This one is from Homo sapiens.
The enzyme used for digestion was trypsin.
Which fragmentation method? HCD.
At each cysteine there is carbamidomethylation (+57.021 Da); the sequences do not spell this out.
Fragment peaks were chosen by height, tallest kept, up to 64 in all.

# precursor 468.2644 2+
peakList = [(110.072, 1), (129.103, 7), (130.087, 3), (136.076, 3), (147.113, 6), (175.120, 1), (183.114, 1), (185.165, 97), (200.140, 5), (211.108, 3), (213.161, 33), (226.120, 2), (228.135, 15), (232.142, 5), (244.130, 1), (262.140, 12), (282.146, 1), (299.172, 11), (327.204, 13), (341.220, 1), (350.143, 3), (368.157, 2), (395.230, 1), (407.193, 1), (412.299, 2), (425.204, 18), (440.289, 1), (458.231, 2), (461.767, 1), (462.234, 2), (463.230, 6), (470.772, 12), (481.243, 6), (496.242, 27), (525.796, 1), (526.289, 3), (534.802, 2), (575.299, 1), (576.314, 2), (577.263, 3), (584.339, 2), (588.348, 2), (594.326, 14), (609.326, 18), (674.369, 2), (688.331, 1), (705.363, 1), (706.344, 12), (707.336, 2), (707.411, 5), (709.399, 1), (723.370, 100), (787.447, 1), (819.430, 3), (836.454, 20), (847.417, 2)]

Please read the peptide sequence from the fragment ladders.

The precursor ion (m/z 468.2644, charge 2+) has a neutral mass of 934.514 Da.

For the y series, read from the C-terminus and start from water plus a proton (19.018):
y1 147.113: +128.095 = K
y2 262.140: +115.027 = a gap consistent with D
y3 425.204: +163.064 = Y
y4 496.242: +71.038 = A
y5 609.326: +113.084 = L/I
y6 723.370: +114.044 = N
y7 836.454: +113.084 = L/I
Mass difference, last y ion to MH+: 99.07 = V

b ladder, read from the N-terminal end, beginning with a proton (1.007):
b2 213.161: +212.154 = a gap that fits L/I + V (order open)
b3 327.204: +114.043 = N
b4 440.289: +113.085 = L/I

So far the sequence reads VLNLAY[gap 115.027]K, with masses in place of the unread parts. L stands for leucine or isoleucine, which have the same mass.

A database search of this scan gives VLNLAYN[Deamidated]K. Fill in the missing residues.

Gap 115.027 -> N[Deamidated] (115.027)
Its calculated mass is 934.512 Da, and the precursor gives 934.514.

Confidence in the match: 99%
Fragment matches:
y1 147.113
y2 262.140
y3 425.204
y4 496.242
y5 609.326
y6 723.370
y7 836.454
b2 213.161
b3 327.204
b4 440.289
y1-18 129.103
y1-17 130.087
y2-18 244.130
y3-18 407.193
y6-17 706.344
y7-17 819.430
a2 185.165
internal LN-28 200.140
internal LN 228.135
internal NLA 299.172
internal LNL 341.220
internal NLAY 462.234
imm(Y) 136.076